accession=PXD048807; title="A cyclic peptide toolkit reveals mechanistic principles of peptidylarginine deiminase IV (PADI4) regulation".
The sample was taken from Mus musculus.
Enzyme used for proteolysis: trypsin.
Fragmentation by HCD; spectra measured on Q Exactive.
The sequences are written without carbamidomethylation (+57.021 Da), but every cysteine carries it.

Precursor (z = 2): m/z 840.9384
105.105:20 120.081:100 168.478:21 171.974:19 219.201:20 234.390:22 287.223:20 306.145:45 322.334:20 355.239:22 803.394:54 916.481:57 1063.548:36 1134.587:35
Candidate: SAFLQAFLGNSLGEAR, 90%
Modified residues: none
Molecular formula: C75H117N21O23
Calculated mass: 1679.8631 Da
Precursor error: -0.5 ppm
Share of listed intensity explained: 66%
Bond coverage: 5 of 15
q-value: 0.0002
Precursor neutral mass: 1679.862 Da
Residues whose order the peaks leave open: S1-F3, L4-Q5, G9-R16
Peak identities: y8 at 803.394 | y9 at 916.481 | y10 at 1063.548 | y11 at 1134.587 | b3 at 306.145 | immonium F at 120.081